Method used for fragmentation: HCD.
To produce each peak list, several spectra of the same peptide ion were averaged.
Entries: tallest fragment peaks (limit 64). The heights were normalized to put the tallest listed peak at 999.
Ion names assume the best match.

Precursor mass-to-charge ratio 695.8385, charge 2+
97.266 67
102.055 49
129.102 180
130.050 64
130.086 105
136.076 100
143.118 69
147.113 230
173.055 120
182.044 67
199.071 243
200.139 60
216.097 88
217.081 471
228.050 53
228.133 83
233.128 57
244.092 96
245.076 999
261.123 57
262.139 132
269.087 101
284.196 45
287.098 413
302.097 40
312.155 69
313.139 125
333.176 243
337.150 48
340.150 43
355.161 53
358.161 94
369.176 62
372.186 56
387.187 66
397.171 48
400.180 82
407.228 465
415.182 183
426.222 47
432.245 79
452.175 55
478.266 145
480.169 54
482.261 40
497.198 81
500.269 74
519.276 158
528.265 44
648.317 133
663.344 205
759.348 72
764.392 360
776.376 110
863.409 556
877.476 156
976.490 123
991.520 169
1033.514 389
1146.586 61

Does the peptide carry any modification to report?
Yes. Reportable: deamidation on N1.

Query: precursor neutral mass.
1389.662 Da, where the mass equals 2 times (m/z − 1.00728).

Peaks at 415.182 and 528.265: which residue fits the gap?
Observed 113.083, residue mass 113.084, matched to leucine or isoleucine (L/I).

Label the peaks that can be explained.
147.113,y1+ +K
262.139,y2+ +D
333.176,y3+ +A
432.245,y4+ +V
519.276,y5+ +S
648.317,y6+ +E
776.376,y7+ +Q
863.409,y8+ +S
976.490,y9+ +L
1033.514,y10+ +G
245.076,b2+ +N[Deamidated]E
358.161,b3+ +L
415.182,b4+ +G
528.265,b5+ +L
129.102,y1-H2O+
130.086,y1-NH3+
759.348,y7-NH3+
228.050,b2-NH3+
340.150,b3-H2O+
397.171,b4-H2O+
217.081,a2+
387.187,a4+
500.269,a5+
216.097,SQ internal
284.196,LGL internal
102.055,imm(E)

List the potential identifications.
N[Deamidated]ELGLSQESVADK
Confidence: 99%